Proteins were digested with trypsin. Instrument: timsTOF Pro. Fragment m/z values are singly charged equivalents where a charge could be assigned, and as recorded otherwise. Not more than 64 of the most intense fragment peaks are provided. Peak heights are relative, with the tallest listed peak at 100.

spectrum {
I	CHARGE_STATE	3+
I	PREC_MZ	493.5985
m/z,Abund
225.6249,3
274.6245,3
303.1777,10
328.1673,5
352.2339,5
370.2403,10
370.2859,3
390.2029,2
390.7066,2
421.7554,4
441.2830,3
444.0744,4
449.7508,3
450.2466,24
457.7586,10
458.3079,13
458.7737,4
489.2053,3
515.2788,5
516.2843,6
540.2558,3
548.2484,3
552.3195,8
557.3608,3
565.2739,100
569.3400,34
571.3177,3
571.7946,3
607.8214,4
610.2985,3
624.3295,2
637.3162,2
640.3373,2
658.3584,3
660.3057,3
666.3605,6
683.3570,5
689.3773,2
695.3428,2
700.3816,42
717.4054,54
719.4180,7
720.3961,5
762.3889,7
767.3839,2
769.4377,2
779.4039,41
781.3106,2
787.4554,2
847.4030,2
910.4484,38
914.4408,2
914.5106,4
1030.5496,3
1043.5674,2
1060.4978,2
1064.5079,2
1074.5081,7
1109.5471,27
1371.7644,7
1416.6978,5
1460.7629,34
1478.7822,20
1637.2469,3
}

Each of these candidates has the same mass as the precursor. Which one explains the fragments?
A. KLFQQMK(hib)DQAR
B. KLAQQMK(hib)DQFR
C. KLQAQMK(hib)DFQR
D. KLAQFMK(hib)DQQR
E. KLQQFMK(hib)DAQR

The answer is C. Totals of matched b and y ions: 0 for A, 12 for B, 15 for C, 2 for D and 3 for E.

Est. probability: 0.90
Peak labels: 303.1777 y2, 450.2466 y3, 225.6249 y3++, 565.2739 y4, 779.4039 y5, 390.2029 y5++, 910.4484 y6, 1109.5471 y8, 370.2403 b3, 441.2830 b4, 569.3400 b5, 700.3816 b6, 914.5106 b7, 457.7586 b7++, 515.2788 b8++, 548.2484 y4-NH3, 274.6245 y4-NH3++, 762.3889 y5-NH3, 610.2985 y9-H2O++, 352.2339 b3-H2O, 552.3195 b5-NH3, 683.3570 b6-NH3, 1478.7822 parent, 390.7066 y5++ iso1